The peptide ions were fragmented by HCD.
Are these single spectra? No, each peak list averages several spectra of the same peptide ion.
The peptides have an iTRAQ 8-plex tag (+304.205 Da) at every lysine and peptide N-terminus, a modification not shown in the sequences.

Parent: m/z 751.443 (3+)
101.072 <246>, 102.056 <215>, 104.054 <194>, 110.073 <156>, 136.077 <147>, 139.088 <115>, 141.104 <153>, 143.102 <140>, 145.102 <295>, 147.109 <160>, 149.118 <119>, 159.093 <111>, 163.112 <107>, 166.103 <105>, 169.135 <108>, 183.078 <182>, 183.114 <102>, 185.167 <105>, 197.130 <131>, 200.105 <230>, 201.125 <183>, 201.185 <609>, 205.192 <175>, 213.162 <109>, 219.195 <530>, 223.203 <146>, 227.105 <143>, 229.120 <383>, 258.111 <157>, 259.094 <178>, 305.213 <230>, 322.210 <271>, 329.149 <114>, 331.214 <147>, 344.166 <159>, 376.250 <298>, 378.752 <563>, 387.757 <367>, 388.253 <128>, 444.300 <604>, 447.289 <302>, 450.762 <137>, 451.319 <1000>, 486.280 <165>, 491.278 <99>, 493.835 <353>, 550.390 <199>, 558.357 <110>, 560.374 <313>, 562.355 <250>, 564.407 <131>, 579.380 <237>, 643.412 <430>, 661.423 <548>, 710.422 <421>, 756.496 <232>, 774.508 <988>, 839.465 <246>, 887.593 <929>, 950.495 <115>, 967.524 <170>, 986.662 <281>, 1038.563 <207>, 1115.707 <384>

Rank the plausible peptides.
AALTLLVEVAQEMQK (high)

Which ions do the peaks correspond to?
451.319 -> y1, 774.508 -> b5, 887.593 -> b6, 661.423 -> b4, 643.412 -> b4-H2O, 710.422 -> y3, 1115.707 -> b8, 229.120 -> VE internal, 560.374 -> b3, 447.289 -> b2, 376.250 -> b1, 986.662 -> b7, 562.355 -> y2-NH3, 839.465 -> y4, 101.072 -> Q immonium, 579.380 -> y2, 756.496 -> b5-H2O, 200.105 -> AQ internal, 305.213 -> cleaved tag, 102.056 -> E immonium, 1038.563 -> y6, 104.054 -> M immonium, 201.125 -> VE-CO internal, 967.524 -> y5, 258.111 -> QE internal, 950.495 -> y5-NH3, 329.149 -> AQE internal, 213.162 -> LV internal, 185.167 -> LV-CO internal

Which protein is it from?
Glyoxylate carboligase (gcl, P0AEP7), residues 324 to 338.

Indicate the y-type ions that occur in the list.
y1, y2, y3, y4, y5 and y6.

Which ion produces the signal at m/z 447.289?
At m/z 447.289: b2, corresponding to the first 2 residues (AA), charge 1+.